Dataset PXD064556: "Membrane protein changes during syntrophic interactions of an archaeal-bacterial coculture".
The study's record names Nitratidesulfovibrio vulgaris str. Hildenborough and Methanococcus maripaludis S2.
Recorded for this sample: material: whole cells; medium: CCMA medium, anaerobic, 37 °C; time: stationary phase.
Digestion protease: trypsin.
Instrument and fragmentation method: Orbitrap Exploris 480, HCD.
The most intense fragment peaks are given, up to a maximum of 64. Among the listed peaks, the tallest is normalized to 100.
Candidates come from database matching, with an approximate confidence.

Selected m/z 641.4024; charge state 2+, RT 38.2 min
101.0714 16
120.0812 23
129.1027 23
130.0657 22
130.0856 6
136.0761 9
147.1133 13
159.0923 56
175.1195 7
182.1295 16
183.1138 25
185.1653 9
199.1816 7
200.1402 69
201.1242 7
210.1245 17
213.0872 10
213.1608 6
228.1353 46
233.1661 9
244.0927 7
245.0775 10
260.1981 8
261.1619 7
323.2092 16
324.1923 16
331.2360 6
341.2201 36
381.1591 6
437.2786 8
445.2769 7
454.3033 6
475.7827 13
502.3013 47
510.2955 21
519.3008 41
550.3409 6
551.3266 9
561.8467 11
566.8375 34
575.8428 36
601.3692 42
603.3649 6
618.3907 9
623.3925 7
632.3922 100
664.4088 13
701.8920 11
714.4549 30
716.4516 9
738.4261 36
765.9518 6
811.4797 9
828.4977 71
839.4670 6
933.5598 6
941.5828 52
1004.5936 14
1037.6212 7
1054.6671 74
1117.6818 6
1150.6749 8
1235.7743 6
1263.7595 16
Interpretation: QVLLNLVGNALK
Est. probability: 99%
Alternative assignments: none
PTMs: none | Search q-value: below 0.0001 | Protein: histidine kinase (DVU_2412, Q729D9) | Residues: 629-640 | Taxon: Nitratidesulfovibrio vulgaris | Order not shown by the fragments: Q1-V2
Interpreted peaks: 101.0714 -> a1, 129.1027 -> y1-H2O, 130.0856 -> y1-NH3, 147.1133 -> y1, 185.1653 -> VL-CO internal, 200.1402 -> a2, 210.1245 -> b2-H2O, 213.1608 -> VL internal, 228.1353 -> b2, 260.1981 -> y2, 323.2092 -> b3-H2O, 324.1923 -> b3-NH3, 331.2360 -> y3, 341.2201 -> b3, 437.2786 -> b4-NH3, 445.2769 -> y4, 454.3033 -> b4, 502.3013 -> y5, 550.3409 -> b5-H2O, 551.3266 -> b5-NH3, 601.3692 -> y6, 632.3922 -> precursor-H2O^2, 664.4088 -> b6-NH3, 714.4549 -> y7, 828.4977 -> y8, 933.5598 -> b9-H2O, 941.5828 -> y9, 1004.5936 -> b10-H2O, 1054.6671 -> y10, 1117.6818 -> b11-H2O
Probable second peptide in the scan: LFVSRLPHSLLPDWQD (3+, m/z 641.68): 261.1619 -> b2, 603.3649 -> b5, 716.4516 -> b6, 1150.6749 -> b10, 1263.7595 -> b11